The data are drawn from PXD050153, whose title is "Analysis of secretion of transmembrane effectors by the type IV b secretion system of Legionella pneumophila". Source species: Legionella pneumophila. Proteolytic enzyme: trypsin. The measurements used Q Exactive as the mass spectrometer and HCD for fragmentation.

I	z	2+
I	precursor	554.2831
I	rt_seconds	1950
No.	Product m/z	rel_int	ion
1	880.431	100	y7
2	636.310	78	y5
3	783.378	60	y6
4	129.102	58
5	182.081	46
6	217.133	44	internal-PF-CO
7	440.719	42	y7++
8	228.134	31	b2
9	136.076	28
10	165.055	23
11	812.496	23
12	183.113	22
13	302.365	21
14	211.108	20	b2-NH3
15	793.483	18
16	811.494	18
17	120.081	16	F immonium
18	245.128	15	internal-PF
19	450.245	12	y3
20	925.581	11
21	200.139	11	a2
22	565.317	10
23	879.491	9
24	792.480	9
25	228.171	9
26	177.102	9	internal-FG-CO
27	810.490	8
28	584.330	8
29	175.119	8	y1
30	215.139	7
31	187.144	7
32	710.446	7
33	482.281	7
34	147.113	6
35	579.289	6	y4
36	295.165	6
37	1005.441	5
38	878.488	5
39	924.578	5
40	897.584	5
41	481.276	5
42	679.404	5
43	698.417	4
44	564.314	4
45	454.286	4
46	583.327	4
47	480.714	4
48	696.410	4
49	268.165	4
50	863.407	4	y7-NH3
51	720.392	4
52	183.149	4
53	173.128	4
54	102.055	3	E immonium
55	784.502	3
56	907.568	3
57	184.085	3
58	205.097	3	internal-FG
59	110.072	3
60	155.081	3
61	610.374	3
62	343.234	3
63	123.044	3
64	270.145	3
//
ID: LNPFGEFQR 0.99
Elemental formula: C51H74N14O14 | Calculated monoisotopic mass: 1106.5509 Da | Backbone bonds with an ion: 6 of 8 | Precursor neutral mass: 1106.552 Da